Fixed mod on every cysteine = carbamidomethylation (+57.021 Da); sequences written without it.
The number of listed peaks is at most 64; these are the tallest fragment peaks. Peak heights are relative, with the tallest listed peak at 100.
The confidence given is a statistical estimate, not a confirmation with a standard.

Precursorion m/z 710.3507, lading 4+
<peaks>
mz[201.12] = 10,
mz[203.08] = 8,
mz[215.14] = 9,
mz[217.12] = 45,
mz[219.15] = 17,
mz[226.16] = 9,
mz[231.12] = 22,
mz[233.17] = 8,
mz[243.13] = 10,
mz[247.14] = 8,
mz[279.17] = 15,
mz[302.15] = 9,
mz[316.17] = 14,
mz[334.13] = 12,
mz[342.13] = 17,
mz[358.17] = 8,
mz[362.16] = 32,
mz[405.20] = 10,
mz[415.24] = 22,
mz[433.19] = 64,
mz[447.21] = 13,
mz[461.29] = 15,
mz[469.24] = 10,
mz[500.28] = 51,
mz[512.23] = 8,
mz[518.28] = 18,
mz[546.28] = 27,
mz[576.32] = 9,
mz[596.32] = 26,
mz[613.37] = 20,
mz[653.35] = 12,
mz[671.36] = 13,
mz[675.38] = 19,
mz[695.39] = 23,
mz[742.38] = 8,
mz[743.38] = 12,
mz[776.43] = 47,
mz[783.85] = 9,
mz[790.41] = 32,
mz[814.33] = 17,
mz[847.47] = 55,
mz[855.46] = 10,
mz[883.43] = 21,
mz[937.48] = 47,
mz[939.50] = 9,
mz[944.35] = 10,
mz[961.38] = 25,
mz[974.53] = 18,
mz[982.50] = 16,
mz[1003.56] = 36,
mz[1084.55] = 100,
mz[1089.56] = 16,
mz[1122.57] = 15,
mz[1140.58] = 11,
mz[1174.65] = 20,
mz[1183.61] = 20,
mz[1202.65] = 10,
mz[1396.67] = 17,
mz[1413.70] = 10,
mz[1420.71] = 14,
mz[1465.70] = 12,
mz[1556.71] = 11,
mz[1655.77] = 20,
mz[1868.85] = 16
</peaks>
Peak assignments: y3+ = 461.29 | y7++ = 469.24 | y4+ = 576.32 | int(PKPLC) = 596.32 | y5+ = 675.38 | int(PKPLCV) = 695.39 | y6+ = 790.41 | b7+ = 814.33 | y7+ = 937.48 | y15++ = 939.50 | b8-NH3+ = 944.35 | b8+ = 961.38 | y8+ = 1084.55 | y9+ = 1183.61 | b12+ = 1396.67 | b13+ = 1556.71 | b14+ = 1655.77
Top candidate: TPDNEEQFPKPLCVVFFDVDWKK
Conf.: very strong
Modified residues: only the fixed ones; Monoisotopic mass: 2837.3735 Da; Precursor mass error: +0.1 ppm; Intensity explained: 32%; Backbone bonds with an ion: 11 of 22; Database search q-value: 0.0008; Source protein: Protein disulfide-isomerase (NEMVEDRAFT_v1g218982, A7SXD7); Taxon: Nematostella vectensis; Measured neutral mass: 2837.374 Da; Order not fixed by the main ion series: T1-Q7, P9-L12, W21-K23

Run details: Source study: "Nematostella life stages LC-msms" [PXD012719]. The biological material was derived from Nematostella vectensis. The proteins had been digested by trypsin. Which instrument? Q Exactive. These are deconvoluted peaks, so an ion of higher charge, the precursor included, can appear at its 1+ m/z.